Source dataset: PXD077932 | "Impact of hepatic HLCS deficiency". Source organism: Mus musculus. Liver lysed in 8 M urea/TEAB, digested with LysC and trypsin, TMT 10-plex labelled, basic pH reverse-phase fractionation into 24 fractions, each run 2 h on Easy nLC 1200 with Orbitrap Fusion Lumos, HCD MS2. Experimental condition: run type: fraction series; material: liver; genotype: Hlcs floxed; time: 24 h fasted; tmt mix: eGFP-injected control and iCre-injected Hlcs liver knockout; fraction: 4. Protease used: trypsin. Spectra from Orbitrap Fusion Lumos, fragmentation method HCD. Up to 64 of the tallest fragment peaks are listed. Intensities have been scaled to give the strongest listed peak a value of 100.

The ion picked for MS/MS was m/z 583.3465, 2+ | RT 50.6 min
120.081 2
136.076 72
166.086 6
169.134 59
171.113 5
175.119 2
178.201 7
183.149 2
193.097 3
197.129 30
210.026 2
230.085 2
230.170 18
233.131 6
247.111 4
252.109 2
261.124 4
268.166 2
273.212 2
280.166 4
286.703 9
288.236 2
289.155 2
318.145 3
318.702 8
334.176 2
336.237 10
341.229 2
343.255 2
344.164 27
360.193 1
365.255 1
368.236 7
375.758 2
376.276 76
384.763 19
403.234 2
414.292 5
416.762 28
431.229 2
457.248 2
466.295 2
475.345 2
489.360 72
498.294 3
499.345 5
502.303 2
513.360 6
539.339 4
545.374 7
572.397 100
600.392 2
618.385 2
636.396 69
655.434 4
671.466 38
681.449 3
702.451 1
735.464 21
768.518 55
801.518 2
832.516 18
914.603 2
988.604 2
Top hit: IGYPVM[+15.9949]IK[+229.1629] (very strong, 99%)
Mods: oxidation on M6 and a TMT 6/10/11-plex tag on K8; Formula: C52[13C]4H93N10[15N]O13S; Calculated mass: 1164.6780 Da; Matched intensity: 88%; Backbone bonds with an ion: 6 of 7; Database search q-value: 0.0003
Ion assignments: 376.276 = y1; 489.360 = y2; 636.396 = y3; 735.464 = y4; 368.236 = y4(2+); 832.516 = y5; 416.762 = y5(2+); 498.294 = y6(2+); 171.113 = b2; 334.176 = b3; 431.229 = b4; 572.397 = y3-64; 618.385 = y3-18; 671.466 = y4-64; 336.237 = y4-64(2+); 768.518 = y5-64; 384.763 = y5-64(2+); 466.295 = y6-64(2+); 988.604 = y7-64; 403.234 = a4; 169.134 = internal-PV-28; 197.129 = internal-PV; 233.131 = internal-YP-28; 247.111 = internal-VM[+15.9949]; 261.124 = internal-YP; 318.145 = internal-GYP; 344.164 = internal-PVM[+15.9949]; 360.193 = internal-YPV; 457.248 = internal-PVM[+15.9949]I; 136.076 = Imm-Y; 230.170 = tag ion